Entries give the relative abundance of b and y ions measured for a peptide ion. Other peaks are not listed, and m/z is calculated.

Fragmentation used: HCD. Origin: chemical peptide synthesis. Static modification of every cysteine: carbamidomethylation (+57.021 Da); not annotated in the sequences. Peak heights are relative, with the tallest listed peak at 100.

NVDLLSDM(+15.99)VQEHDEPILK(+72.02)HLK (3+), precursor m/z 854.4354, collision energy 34
147.113 18 y1
214.119 100 b2
260.197 9 y2
329.146 88 b3
397.256 44 y3
442.230 20 b4
597.372 18 y4
651.364 5 y10^2
710.456 16 y5
829.449 9 y13^2
902.967 8 y14^2
920.593 37 y7
1003.996 34 y16^2
1049.635 17 y8
1060.538 19 y17^2
1164.662 20 y9
1174.594 21 y19^2
1301.721 33 y10
1430.764 17 y11
1558.822 5 y12

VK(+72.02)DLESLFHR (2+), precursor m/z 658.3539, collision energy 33
175.119 90 y1
300.192 66 b2
312.178 35 y2
415.219 69 b3
429.234 18 b7^2
459.246 37 y3
528.303 4 b4
572.330 16 y4
608.820 8 y9^2
659.362 98 y5
788.405 43 y6
901.489 44 y7
1004.530 8 b8
1016.516 100 y8

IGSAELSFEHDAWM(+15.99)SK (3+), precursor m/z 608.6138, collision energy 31
147.113 51 y1
171.113 100 b2
234.145 45 y2
258.145 26 b3
284.133 14 y4^2
381.180 18 y3
458.225 24 b5
510.216 5 y8^2
536.259 2 b10^2
567.260 9 y4
583.750 19 y9^2
627.266 23 y10^2
629.291 4 b12^2
638.297 36 y5
658.341 4 b7
683.808 23 y11^2
748.330 41 y12^2
753.324 18 y6
783.848 9 y13^2
827.364 20 y14^2
839.364 6 b15^2
855.875 55 y15^2
890.383 16 y7
1019.425 14 y8
1071.510 2 b10
1166.494 2 y9
1186.537 2 b11
1253.526 16 y10
1566.689 5 y13

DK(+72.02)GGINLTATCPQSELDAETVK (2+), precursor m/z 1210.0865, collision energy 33
147.113 12 y1
316.150 42 b2
347.229 17 y3
373.172 23 b3
430.193 45 b4
476.271 11 y4
543.277 13 b5
547.309 33 y5
657.320 23 b6
662.336 17 y6
770.404 27 b7
775.420 10 y7
991.494 18 y9
1216.606 100 y11